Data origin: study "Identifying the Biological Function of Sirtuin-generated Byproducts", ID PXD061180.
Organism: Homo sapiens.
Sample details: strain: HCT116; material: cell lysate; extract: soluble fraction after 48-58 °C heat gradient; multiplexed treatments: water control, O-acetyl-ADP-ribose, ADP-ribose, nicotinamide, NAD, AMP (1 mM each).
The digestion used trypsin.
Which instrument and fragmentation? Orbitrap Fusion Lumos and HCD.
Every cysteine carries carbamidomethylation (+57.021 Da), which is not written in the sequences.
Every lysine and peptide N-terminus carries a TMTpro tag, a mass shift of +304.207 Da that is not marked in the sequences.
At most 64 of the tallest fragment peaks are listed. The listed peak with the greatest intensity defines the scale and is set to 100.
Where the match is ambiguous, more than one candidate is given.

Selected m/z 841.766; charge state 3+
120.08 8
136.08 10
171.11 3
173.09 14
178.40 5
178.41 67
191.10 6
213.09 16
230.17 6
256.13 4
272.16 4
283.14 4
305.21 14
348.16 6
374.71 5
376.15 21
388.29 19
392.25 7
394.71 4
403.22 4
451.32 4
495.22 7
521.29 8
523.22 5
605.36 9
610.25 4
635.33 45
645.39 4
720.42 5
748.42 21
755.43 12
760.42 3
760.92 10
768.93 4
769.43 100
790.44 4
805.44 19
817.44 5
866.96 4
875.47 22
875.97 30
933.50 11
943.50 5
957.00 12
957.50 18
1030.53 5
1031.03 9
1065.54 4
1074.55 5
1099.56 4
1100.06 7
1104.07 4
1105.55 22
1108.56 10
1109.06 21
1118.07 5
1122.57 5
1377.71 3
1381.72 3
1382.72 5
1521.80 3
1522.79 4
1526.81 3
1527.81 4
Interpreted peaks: 191.10 -> y2 +AT, 392.25 -> b1 +S, 521.29 -> b2 +E, 635.33 -> b3 +N, 748.42 -> b4 +L, 805.44 -> b5 +G, 933.50 -> b6 +Q, 1105.55 -> b8 +GD, 769.43 -> b9++ +K, 875.47 -> b11++ +PD, 957.00 -> b12++ +Y, 1030.53 -> b13++ +F, 173.09 -> y2-H2O, 272.16 -> y3-H2O, 760.42 -> b9-H2O++, 760.92 -> b9-NH3++, 866.96 -> b11-NH3++, 1065.54 -> b14-NH3++, 1108.56 -> b15-H2O++, 1109.06 -> b15-NH3++, 720.42 -> a4, 171.11 -> LG internal, 213.09 -> PD internal, 376.15 -> PDY internal, 523.22 -> PDYF internal, 605.36 -> GDK internal, 610.25 -> PDYFS internal, 645.39 -> DKP internal, 120.08 -> immonium F, 136.08 -> immonium Y, 305.21 -> cleaved tag, 875.97 -> b11++ 13C, 957.50 -> b12++ 13C, 1031.03 -> b13++ 13C
Proposed peptide: SENLGQGDKPDYFSSVAT
Assignment confidence: 99%
Modified residues: only the fixed ones; Calculated monoisotopic mass: 2522.2786 Da; Bonds covered: 12 of 17; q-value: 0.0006; Source protein: Replication protein A 70 kDa DNA-binding subunit (RPA1, P27694); Species: Homo sapiens; Observed mass: 2522.276 Da; Order not shown by the fragments: G7-D8, P10-D11, S14-V16, A17-T18